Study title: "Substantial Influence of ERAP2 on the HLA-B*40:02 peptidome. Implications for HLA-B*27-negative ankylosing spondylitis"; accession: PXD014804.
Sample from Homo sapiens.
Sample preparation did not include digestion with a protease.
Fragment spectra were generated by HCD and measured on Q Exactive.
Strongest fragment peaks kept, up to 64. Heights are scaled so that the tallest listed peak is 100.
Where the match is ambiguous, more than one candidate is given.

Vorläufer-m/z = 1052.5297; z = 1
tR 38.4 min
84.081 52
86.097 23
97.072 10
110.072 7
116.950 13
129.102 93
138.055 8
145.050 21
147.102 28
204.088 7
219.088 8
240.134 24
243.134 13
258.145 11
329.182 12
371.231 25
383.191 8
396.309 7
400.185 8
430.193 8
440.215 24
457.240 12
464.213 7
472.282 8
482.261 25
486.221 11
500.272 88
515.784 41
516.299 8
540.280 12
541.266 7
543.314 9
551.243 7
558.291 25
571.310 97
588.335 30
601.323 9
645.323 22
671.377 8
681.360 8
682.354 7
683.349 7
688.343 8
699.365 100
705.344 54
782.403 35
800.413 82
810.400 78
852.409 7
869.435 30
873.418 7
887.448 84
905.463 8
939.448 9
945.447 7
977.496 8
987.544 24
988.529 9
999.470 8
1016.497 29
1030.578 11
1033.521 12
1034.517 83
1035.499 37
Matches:
- LEKEAQTSF: very high
Formula: C46H73N11O17 | Calculated mass: 1051.5186 Da | Mass error: +3.6 ppm | Intensity explained: 61% | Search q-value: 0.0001 | Measured neutral mass: 1051.522 Da | Stretches of unproven order: none
Marked peaks: 810.400 [y7], 939.448 [y8], 243.134 [b2], 371.231 [b3], 500.272 [b4], 571.310 [b5], 699.365 [b6], 800.413 [b7], 887.448 [b8], 464.213 [y4-H2O], 482.261 [b4-H2O], 681.360 [b6-H2O], 682.354 [b6-NH3], 782.403 [b7-H2O], 869.435 [b8-H2O], 543.314 [a5], 671.377 [a6], 1034.517 [prec-H2O], 1035.499 [prec-NH3], 240.134 [internal EK-H2O], 258.145 [internal EK], 329.182 [internal KEA], 430.193 [internal EAQT], 457.240 [internal KEAQ], 84.081 [immonium K-NH3], 86.097 [immonium L/I]